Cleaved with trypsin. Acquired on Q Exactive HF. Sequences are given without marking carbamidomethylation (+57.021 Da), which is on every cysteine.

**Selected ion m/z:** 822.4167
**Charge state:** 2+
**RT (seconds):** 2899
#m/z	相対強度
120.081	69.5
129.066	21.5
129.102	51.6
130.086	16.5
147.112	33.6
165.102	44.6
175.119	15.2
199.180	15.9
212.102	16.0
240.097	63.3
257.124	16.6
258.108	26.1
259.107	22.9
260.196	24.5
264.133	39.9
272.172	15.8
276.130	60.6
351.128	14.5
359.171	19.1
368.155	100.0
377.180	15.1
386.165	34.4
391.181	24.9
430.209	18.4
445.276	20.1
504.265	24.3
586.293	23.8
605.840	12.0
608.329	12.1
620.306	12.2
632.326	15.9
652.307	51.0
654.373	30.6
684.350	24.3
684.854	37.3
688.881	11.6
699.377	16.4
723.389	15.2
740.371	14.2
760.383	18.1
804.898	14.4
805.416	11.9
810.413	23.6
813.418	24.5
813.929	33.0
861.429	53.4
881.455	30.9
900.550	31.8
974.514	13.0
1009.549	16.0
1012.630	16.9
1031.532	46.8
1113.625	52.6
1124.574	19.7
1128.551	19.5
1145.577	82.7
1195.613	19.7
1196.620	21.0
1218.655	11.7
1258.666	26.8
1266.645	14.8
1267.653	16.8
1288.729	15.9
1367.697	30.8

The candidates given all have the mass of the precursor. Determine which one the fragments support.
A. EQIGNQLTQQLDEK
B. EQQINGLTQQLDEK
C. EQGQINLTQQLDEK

Answer: B

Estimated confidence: very high, 99%
Peak labels: 129.102 [y_1-H2O], 130.086 [y_1-NH3], 147.112 [y_1], 240.097 [b_2-H2O], 257.124 [QQ internal], 258.108 [b_2], 368.155 [b_3-H2O], 386.165 [b_3], 391.181 [y_3], 504.265 [y_4], 632.326 [y_5], 652.307 [b_6-H2O], 684.854 [y_12-H2O^2], 760.383 [y_6], 861.429 [y_7], 974.514 [y_8], 1031.532 [y_9], 1128.551 [y_10-NH3], 1145.577 [y_10], 1258.666 [y_11]
Another precursor seems to contribute: FQTAADKASFMGQLK/2 at m/z 821.92, with 260.196 [y_2], 377.180 [b_3], 445.276 [y_4], 723.389 [y_6], 810.413 [y_7], 881.455 [y_8], 1009.549 [y_9], 1124.574 [y_10], 1195.613 [y_11], 1266.645 [y_12], 1367.697 [y_13]